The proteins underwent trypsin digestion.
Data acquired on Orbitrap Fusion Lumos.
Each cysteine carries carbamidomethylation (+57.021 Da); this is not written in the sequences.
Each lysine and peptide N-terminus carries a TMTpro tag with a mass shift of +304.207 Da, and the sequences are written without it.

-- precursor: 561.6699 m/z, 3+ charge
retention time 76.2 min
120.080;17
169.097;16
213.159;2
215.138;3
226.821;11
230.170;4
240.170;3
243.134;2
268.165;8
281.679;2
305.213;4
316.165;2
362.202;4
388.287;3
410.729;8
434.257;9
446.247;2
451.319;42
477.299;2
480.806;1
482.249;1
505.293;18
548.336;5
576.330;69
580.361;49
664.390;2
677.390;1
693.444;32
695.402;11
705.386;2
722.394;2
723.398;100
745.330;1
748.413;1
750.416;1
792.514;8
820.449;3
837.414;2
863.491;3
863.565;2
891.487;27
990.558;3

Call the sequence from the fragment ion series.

The precursor ion (m/z 561.6699, charge 3+) has a neutral mass of 1681.988 Da.

y fragments, read from the C-terminus, starting with one water and one proton (19.018):
y1 451.319: +432.301 = K(+304.21)
y2 580.361: +129.042 = E
y3 693.444: +113.083 = L/I
y4 792.514: +99.070 = V
MH+ exceeds the last y ion by 890.48, corresponding to a stretch of undetermined residues

b-ion ladder, read starting at the N-terminus, from a single proton (1.007):
b1 434.257: +433.250 = E with the terminal +304.21
b2 505.293: +71.036 = A
b3 576.330: +71.037 = A
b4 723.398: +147.068 = F
b5 820.449: +97.051 = P
b6 891.487: +71.038 = A
b7 990.558: +99.071 = V
From the final b ion to the whole peptide (MH+ minus water): 674.43 = a stretch of undetermined residues

The spectrum is assigned to EAAFPAVLEK, calculated mass 1681.990 Da. Note that the steps do not separate L from I.

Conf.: 99%
Labelled peaks:
* 723.398 = b4
* 576.330 = b3
* 580.361 = y2
* 451.319 = y1
* 693.444 = y3
* 891.487 = b6
* 505.293 = b2
* 120.080 = immonium F
* 169.097 = int PA
* 695.402 = a4
* 434.257 = b1
* 268.165 = int PAV
* 792.514 = y4
* 548.336 = a3
* 305.213 = whole tag
* 863.491 = a6
* 820.449 = b5
* 990.558 = b7
* 215.138 = int LE-CO
* 316.165 = int AFP
* 243.134 = int LE
* 281.679 = y2-H2O++
* 213.159 = int VL
* 705.386 = b4-H2O
* 477.299 = a2
* 480.806 = y6++